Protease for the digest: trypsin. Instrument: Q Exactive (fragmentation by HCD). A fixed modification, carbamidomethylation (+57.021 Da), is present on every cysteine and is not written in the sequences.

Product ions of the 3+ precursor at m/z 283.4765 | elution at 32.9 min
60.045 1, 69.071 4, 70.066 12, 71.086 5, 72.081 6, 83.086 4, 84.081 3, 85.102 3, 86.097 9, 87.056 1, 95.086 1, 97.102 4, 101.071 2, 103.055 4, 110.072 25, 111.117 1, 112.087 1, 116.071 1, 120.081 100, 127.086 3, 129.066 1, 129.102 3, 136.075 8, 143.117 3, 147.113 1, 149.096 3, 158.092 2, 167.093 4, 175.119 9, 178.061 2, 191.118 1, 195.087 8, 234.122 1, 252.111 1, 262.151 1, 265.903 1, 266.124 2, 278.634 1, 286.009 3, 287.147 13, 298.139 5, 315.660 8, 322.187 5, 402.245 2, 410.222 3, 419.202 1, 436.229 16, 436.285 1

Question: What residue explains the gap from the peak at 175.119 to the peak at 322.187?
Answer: Gap of 147.068 observed, consistent with residue mass 147.068 for phenylalanine (F).

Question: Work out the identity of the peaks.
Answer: 120.08 [immonium F] | 110.07 [immonium H] | 436.23 [y3] | 287.15 [y4^2] | 175.12 [y1] | 195.09 [int. GH] | 315.66 [y5^2] | 322.19 [y2] | 167.09 [int. GH-28] | 266.12 [int. AGH] | 101.07 [int. AG-28] | 158.09 [y1-17] | 191.12 [a2] | 419.20 [y3-17] | 112.09 [immonium R-17] | 278.63 [y4-17^2] | 252.11 [int. HN] | 87.06 [immonium N] | 129.07 [int. AG]

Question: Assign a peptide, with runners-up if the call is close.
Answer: FAGHNFR (99%)

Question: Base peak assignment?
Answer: At m/z 120.081 the ion is immonium F, which denotes the immonium ion of phenylalanine.

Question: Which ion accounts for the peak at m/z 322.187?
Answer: The annotation at m/z 322.187 is y2, which stands for the last 2 residues (FR), charge 1+.